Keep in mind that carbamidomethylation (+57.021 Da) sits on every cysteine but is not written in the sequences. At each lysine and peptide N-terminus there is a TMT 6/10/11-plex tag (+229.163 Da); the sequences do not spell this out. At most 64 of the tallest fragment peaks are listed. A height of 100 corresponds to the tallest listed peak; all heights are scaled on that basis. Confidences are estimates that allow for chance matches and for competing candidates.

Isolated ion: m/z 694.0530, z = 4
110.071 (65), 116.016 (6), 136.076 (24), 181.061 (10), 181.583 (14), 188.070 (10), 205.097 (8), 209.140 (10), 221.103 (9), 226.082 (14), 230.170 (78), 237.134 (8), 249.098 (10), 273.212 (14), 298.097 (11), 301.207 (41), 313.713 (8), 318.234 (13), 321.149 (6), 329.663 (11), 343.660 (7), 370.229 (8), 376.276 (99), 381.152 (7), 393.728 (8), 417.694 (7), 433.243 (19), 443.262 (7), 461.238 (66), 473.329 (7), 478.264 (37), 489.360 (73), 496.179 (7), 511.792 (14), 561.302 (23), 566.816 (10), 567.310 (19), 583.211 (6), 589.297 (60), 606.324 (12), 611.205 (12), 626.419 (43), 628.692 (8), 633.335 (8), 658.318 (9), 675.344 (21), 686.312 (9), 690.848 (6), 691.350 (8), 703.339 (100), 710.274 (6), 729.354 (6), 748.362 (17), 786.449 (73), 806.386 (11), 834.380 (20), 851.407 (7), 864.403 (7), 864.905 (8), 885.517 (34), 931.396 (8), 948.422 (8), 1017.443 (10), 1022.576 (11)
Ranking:
  ACQNMNS[+79.9663]YDDDQHVCHLK, very likely
Modified residues: phosphorylation on S7 | Calculated monoisotopic mass: 2772.1861 Da | Error: -1.2 ppm | Backbone bonds with an ion: 15 of 17 | Source protein: Phd finger protein, putative (PF3D7_0310200, O77336) | Position in protein: 368-385 | Neutral mass: 2772.183 Da | Residues whose order the peaks leave open: S7-Y8, D11-Q12
Ions assigned:
703.339 → b4+
376.276 → y1+
230.170 → cleaved tag
786.449 → y4+
489.360 → y2+
461.238 → b2+
110.071 → immonium H
589.297 → b3+
626.419 → y3+
301.207 → b1+
885.517 → y5+
136.076 → immonium Y
561.302 → a3+
675.344 → a4+
834.380 → b5+
433.243 → a2+
567.310 → y7-NH3++
748.362 → y10++
511.792 → y6++
273.212 → a1+
1022.576 → y6+
806.386 → a5+
298.097 → int. CH
209.140 → int. HV-CO
1017.443 → b7-H3PO4+
686.312 → b4-NH3+
633.335 → y8++
864.905 → y12-H3PO4++ isotope
948.422 → b6+
931.396 → b6-NH3+
313.713 → y3++
393.728 → y4++
691.350 → y9++ isotope
237.134 → int. HV
496.179 → int. DDQH
381.152 → int. DQH
443.262 → y5++
864.403 → y12-H3PO4++
690.848 → y9++

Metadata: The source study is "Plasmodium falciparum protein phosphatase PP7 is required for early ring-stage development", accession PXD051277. Species of origin: Plasmodium falciparum 3D7. Conditions of this sample: strain: 3D7 DiCre PP7-HA:loxP; material: schizonts (saponin-lysed parasite pellet); medium: RPMI 1640 with Albumax II in human erythrocytes; extract: SMOAC phosphopeptide enrichment, basic reversed-phase fractionation; tmt channels: vehicle (DMSO) vs rapamycin-induced PP7 disruption, 5 each; fraction: fraction 4. Protease: trypsin. Note that the data were acquired on Orbitrap Eclipse with HCD fragmentation.